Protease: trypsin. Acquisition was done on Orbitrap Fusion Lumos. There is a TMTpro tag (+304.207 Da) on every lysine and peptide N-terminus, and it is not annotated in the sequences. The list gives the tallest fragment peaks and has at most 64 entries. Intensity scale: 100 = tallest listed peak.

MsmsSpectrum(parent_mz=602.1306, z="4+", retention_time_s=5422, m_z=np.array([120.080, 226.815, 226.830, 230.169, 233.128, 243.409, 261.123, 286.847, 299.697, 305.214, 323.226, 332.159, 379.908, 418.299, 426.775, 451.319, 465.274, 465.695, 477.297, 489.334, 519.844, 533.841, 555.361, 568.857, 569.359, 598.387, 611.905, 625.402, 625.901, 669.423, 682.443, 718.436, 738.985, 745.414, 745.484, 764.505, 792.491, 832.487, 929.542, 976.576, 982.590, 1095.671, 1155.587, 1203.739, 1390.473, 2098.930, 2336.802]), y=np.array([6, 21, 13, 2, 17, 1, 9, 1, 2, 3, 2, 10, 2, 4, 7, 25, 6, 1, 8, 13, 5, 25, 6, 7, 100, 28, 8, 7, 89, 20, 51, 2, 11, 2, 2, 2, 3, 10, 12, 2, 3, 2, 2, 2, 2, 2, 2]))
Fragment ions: 451.319 -> y(1)+ +K, 598.387 -> y(2)+ +F, 299.697 -> y(2)++, 669.423 -> y(3)+ +A, 832.487 -> y(4)+ +Y, 929.542 -> y(5)+ +P, 465.274 -> y(5)++, 426.775 -> b(2)++ +KD, 477.297 -> b(3)++ +T, 533.841 -> b(4)++ +L, 569.359 -> b(5)++ +A, 625.901 -> b(6)++ +I, 682.443 -> b(7)++ +L, 738.985 -> b(8)++ +L, 233.128 -> internal PY-CO, 261.123 -> internal PY, 332.159 -> internal PYA, 120.080 -> immonium F, 305.214 -> tag ion
Ranked matches:
* KDTLAILLPYAFK 99%
PTMs: only the fixed ones
Precursor mass error: +0.7 ppm
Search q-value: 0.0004
Order not fixed by the main ion series: K1-D2